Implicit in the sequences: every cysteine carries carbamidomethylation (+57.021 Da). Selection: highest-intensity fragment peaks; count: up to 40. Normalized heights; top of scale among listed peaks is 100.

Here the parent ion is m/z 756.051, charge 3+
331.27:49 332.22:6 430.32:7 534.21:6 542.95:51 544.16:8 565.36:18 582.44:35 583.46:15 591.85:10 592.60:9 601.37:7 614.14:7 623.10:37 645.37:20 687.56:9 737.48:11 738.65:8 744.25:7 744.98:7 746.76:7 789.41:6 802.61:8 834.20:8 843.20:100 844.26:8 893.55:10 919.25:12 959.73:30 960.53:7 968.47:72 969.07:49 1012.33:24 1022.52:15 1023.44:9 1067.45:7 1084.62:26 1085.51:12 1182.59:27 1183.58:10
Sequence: DKPLQPTIECPNDLTNVPSK, probability 99%
Mods: only the fixed ones | Theoretical neutral mass: 2265.1311 Da | Intensity explained: 79% | Bond coverage: 9 of 19
Assigned peaks: y3 331.27 | y4 430.32 | y10++ 542.95 | b5-NH3 565.36 | b5 582.44 | b5 isotope 583.46 | b10++ 591.85 | y11++ 623.10 | y6 645.37 | y12++ 687.56 | y13++ 744.25 | b14-H2O++ 802.61 | y15++ 843.20 | b8 893.55 | b16++ 919.25 | b17-H2O++ 959.73 | b17++ 968.47 | y18++ 1012.33 | b9 1022.52 | b9 isotope 1023.44 | y10 1084.62 | y10 isotope 1085.51 | b10 1182.59 | b10 isotope 1183.58

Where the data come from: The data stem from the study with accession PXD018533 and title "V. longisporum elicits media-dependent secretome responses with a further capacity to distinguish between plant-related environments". The sample is from Verticillium longisporum. The sample: strain: Vl43; material: culture supernatant (exoproteome); medium: simulated xylem medium; time: 4 days in test medium after 4 days pre-culture. The proteins underwent trypsin digestion. Recorded with CID fragmentation (instrument: LTQ Orbitrap Velos). Expect fragment mass errors of up to 0.5 m/z.